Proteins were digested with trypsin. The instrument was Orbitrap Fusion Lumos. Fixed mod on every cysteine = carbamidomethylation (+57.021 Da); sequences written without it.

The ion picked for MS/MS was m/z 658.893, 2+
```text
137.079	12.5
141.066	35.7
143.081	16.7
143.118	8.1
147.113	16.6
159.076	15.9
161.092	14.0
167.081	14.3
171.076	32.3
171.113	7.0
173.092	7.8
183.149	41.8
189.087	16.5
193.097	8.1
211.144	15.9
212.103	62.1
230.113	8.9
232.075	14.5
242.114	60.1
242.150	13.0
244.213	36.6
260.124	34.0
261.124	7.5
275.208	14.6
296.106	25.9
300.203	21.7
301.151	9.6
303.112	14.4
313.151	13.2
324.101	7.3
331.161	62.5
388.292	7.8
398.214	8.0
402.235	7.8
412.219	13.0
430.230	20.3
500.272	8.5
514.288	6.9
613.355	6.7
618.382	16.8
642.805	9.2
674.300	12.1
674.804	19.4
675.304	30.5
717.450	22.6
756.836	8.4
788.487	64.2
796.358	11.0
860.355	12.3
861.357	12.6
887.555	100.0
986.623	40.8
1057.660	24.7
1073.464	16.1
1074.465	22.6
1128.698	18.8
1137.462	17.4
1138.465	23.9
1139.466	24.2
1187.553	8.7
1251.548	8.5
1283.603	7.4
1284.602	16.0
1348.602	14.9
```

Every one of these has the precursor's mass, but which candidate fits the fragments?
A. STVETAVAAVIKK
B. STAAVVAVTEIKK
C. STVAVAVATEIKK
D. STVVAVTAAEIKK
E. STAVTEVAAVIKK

STAAVVAVTEIKK, option B.

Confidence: 0.99
Fragment ions: 147.113 is y1 | 275.208 is y2 | 388.292 is y3 | 618.382 is y5 | 717.450 is y6 | 788.487 is y7 | 887.555 is y8 | 986.623 is y9 | 1057.660 is y10 | 1128.698 is y11 | 189.087 is b2 | 260.124 is b3 | 331.161 is b4 | 430.230 is b5 | 171.076 is b2-18 | 242.114 is b3-18 | 313.151 is b4-18 | 412.219 is b5-18 | 161.092 is a2 | 402.235 is a5 | 143.081 is internal AA | 143.118 is internal AV-28 | 171.113 is internal AV | 173.092 is internal TA | 242.150 is internal AAV
Probably mixed in: GTAACYPLGGYGEEM(ox)GGHK [z=3] - 159.076 is b2 | 230.113 is b3 | 301.151 is b4 | 398.214 is y4 | 860.355 is y8 | 1137.462 is y11